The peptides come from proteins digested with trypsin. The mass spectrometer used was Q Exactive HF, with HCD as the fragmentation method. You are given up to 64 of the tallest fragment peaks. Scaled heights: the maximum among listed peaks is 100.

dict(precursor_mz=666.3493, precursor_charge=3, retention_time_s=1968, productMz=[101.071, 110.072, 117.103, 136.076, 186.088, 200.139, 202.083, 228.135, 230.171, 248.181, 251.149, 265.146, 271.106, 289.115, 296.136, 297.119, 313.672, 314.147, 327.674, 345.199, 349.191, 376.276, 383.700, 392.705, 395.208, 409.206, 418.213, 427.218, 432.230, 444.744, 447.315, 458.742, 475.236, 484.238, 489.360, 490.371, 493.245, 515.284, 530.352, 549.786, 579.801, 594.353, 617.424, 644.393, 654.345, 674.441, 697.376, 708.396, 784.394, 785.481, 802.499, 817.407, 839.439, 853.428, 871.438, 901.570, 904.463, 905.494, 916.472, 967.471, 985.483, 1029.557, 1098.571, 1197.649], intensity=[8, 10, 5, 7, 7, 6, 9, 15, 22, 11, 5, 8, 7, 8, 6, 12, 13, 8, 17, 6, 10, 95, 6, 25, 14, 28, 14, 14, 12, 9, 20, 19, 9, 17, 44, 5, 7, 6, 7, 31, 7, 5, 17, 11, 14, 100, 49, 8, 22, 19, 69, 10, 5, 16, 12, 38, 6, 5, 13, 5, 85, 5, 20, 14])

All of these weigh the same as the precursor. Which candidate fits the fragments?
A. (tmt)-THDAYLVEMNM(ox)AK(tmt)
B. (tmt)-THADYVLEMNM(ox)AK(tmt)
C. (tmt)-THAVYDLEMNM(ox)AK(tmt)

B, (tmt)-THADYVLEMNM(ox)AK(tmt). Totals of matched b and y ions: 12 for A, 14 for B and 10 for C.

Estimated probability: 0.98
What each peak is: 110.072 [immonium H] | 136.076 [immonium Y] | 230.171 [intact tag] | 327.674 [b4²⁺] | 376.276 [y1] | 409.206 [b5²⁺] | 447.315 [y2] | 458.742 [b6²⁺] | 515.284 [b7²⁺] | 530.352 [y3-CH4SO] | 579.801 [b8²⁺] | 594.353 [y3] | 644.393 [y4-CH4SO] | 654.345 [b4] | 708.396 [y4] | 817.407 [b5] | 839.439 [y5] | 916.472 [b6] | 1029.557 [b7]
Probable second peptide in the scan: (tmt)-DSPPASSNIVQGQIK(tmt) (3+, m/z 667.05): 432.230 [b2] | 489.360 [y2] | 617.424 [y3] | 674.441 [y4] | 697.376 [b5] | 802.499 [y5] | 871.438 [b7] | 901.570 [y6] | 985.483 [b8] | 1098.571 [b9]